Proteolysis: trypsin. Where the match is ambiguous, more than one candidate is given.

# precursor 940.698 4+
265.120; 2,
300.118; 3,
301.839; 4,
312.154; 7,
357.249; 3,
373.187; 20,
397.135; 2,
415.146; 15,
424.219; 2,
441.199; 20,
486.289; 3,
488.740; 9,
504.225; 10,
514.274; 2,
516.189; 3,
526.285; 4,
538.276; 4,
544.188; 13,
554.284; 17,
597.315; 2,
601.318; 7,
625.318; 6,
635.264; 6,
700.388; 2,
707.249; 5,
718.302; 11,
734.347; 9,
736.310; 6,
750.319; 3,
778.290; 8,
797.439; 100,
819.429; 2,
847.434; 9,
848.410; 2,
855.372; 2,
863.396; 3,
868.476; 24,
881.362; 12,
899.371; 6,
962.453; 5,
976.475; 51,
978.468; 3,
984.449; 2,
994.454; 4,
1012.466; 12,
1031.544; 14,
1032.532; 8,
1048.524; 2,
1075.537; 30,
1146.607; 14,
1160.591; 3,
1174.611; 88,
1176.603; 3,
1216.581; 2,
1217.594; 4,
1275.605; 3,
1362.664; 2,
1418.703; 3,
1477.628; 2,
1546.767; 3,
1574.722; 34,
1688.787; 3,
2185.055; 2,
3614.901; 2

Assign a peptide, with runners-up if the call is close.
#1 YRDELGIEVVPFQMMTYLPDSDEYAPVDEIPK - confident, 99%

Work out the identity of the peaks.
265.120: internal-TY | 300.118: internal-PDS | 312.154: internal-PVD | 357.249: y3 | 373.187: internal-PFQ | 415.146: internal-PDSD | 424.219: b7^2 | 441.199: internal-PVDE | 486.289: y4 | 488.740: b8^2 | 504.225: internal-PFQM | 538.276: b9^2 | 544.188: internal-PDSDE | 554.284: internal-PVDEI | 601.318: y5 | 635.264: internal-PFQMM | 700.388: y6 | 707.249: internal-PDSDEY | 734.347: b6 | 797.439: y7 | 847.434: b7 | 868.476: y8 | 976.475: b8 | 1031.544: y9 | 1075.537: b9 | 1160.591: y10 | 1174.611: b10 | 1275.605: y11 | 1362.664: y12 | 1546.767: b13 | 1574.722: y14

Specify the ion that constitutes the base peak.
The ion observed at m/z 797.439 is y7. It represents the last 7 residues (PVDEIPK), charge 1+.

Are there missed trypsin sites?
After R2; 1 in total.